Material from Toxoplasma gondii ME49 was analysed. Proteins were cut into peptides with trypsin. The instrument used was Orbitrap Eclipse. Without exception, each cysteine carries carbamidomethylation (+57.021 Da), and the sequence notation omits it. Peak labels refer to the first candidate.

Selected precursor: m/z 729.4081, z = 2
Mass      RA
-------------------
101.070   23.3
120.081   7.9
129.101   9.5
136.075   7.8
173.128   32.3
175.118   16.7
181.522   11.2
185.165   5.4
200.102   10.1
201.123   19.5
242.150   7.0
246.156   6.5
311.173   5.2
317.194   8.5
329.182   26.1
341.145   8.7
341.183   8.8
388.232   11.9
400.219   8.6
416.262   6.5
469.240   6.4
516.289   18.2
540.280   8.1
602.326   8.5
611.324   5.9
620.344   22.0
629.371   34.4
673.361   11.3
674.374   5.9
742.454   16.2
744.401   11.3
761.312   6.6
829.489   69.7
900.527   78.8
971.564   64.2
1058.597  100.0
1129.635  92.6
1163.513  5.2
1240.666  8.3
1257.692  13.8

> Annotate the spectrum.
101.070 → imm. Q
173.128 → a2+
175.118 → y1+
200.102 → internal-QA
201.123 → b2+
242.150 → internal-LQ
246.156 → y2+
311.173 → b3-H2O+
317.194 → y3+
329.182 → b3+
388.232 → y4+
400.219 → b4+
469.240 → b5-H2O+
516.289 → y5+
540.280 → b6-H2O+
620.344 → y13-H2O++
629.371 → y6+
742.454 → y7+
829.489 → y8+
900.527 → y9+
971.564 → y10+
1058.597 → y11+
1129.635 → y12+
1240.666 → y13-NH3+
1257.692 → y13+

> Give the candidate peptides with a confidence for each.
SLQASAASLLQAAAR
Certainty: near certain, 99%

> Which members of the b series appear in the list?
b2, b3 and b4.

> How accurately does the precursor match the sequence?
Computed m/z 729.4072, giving +1.3 ppm error.

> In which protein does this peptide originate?
Homeodomain-like domain protein (TGME49_233160, A0A125YTX0), residues 797 to 811.

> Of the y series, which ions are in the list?
y1, y2, y3, y4, y5, y6, y7, y8, y9, y10, y11, y12 and y13.